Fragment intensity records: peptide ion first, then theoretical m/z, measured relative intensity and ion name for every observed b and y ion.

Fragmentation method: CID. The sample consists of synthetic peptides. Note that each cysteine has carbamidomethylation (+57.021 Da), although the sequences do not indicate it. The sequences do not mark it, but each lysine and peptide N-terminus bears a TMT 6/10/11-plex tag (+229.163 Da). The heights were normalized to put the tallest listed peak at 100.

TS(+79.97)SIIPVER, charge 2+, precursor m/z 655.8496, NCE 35
304.162:3 [y2];
331.218:7 [b1];
403.230:2 [y3];
490.744:5 [y8(2+)];
498.216:14 [b2];
500.283:100 [y4];
585.248:98 [b3];
613.367:39 [y5];
698.332:17 [b4];
726.451:8 [y6];
811.416:88 [b5];
813.483:71 [y7];
908.469:1 [b6];
980.481:3 [y8];
1007.538:4 [b7];
1136.580:14 [b8]

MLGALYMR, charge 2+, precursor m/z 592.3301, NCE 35
175.119:17 [y1];
306.159:4 [y2];
361.211:47 [b1];
469.223:7 [y3];
474.295:34 [b2];
531.316:18 [b3];
582.307:13 [y4];
602.353:33 [b4];
653.344:6 [y5];
710.365:51 [y6];
715.437:100 [b5];
823.449:61 [y7];
878.501:89 [b6];
1009.541:42 [b7]

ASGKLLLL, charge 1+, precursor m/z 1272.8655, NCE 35
802.519:38 [b4];
828.612:2 [y5];
885.633:5 [y6];
915.603:55 [b5];
972.665:14 [y7];
1028.687:97 [b6];
1141.771:100 [b7]

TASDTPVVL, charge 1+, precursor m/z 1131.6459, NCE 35
331.218:2 [b1];
402.255:5 [b2];
489.287:6 [b3];
604.314:94 [b4];
705.362:57 [b5];
802.414:6 [b6];
901.483:55 [b7];
1000.551:100 [b8]

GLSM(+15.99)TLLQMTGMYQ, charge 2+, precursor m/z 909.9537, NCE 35
310.140:25 [y2];
599.249:25 [y5];
730.290:75 [y6];
735.391:25 [b5];
848.475:75 [b6];
858.348:100 [y7];
961.559:75 [b7];
971.432:50 [y8];
1089.618:75 [b8];
1220.658:50 [b9];
1321.706:50 [b10];
1509.768:75 [b12]

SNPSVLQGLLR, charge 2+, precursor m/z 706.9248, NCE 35
288.203:2 [y2];
317.202:22 [b1];
401.287:2 [y3];
431.245:49 [b2];
458.309:10 [y4];
491.806:2 [y9(2+)];
528.298:4 [b3];
586.367:9 [y5];
615.330:15 [b4];
699.451:16 [y6];
714.398:28 [b5];
798.520:9 [y7];
827.482:24 [b6];
885.552:9 [y8];
955.541:21 [b7];
982.604:100 [y9];
1012.562:16 [b8];
1096.647:34 [y10];
1125.646:20 [b9];
1238.731:22 [b10]

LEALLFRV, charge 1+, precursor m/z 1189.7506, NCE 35
343.254:3 [b1];
421.256:3 [y3];
472.297:27 [b2];
534.340:2 [y4];
543.334:30 [b3];
647.424:7 [y5];
656.418:66 [b4];
718.461:100 [y6];
769.502:82 [b5];
847.504:6 [y7];
916.570:66 [b6];
1072.672:89 [b7]

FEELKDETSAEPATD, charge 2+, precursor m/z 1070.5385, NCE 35
377.239:1 [b1];
403.182:6 [y4];
506.281:2 [b2];
635.324:4 [b3];
675.371:7 [b7(2+)];
725.895:5 [b8(2+)];
748.408:3 [b4];
769.411:3 [b9(2+)];
791.342:6 [y8];
804.930:14 [b10(2+)];
869.451:100 [b11(2+)];
917.977:2 [b12(2+)];
920.384:2 [y9];
953.496:16 [b13(2+)];
1004.020:1 [b14(2+)];
1035.411:3 [y10];
1105.666:2 [b5];
1220.693:7 [b6];
1349.735:1 [b7];
1450.783:1 [b8];
1608.852:1 [b10];
1737.895:4 [b11]

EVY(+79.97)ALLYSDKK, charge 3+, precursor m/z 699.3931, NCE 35
359.213:17 [b1];
367.270:100 [y2(2+)];
376.276:20 [y1];
424.784:7 [y3(2+)];
458.281:9 [b2];
468.300:20 [y4(2+)];
549.832:31 [y5(2+)];
606.374:19 [y6(2+)];
662.916:11 [y7(2+)];
733.534:11 [y2];
772.348:9 [b4];
819.949:15 [y9(2+)];
848.561:6 [y3];
860.952:19 [b10(2+)];
869.483:21 [y10(2+)];
885.432:26 [b5];
935.593:15 [y4];
998.516:24 [b6];
1098.656:6 [y5];
1161.579:5 [b7];
1211.740:1 [y6];
1363.638:18 [b9]

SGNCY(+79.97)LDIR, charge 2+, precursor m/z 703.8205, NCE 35
288.203:59 [y2];
317.202:1 [b1];
374.224:1 [b2];
488.267:2 [b3];
891.327:2 [b5];
919.374:1 [y6];
1004.411:3 [b6];
1033.417:1 [y7];
1090.439:3 [y8];
1119.438:100 [b7];
1232.522:5 [b8]

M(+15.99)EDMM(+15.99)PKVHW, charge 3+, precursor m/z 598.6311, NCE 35
342.156:30 [y2];
441.224:10 [y3];
448.271:40 [y5(2+)];
506.248:20 [b2];
521.789:100 [y6(2+)];
587.309:80 [y7(2+)];
621.275:40 [b3];
644.823:30 [y8(2+)];
677.334:30 [b7(2+)];
709.344:10 [y9(2+)];
726.869:40 [b8(2+)];
795.398:20 [b9(2+)];
895.535:10 [y5];
899.351:20 [b5]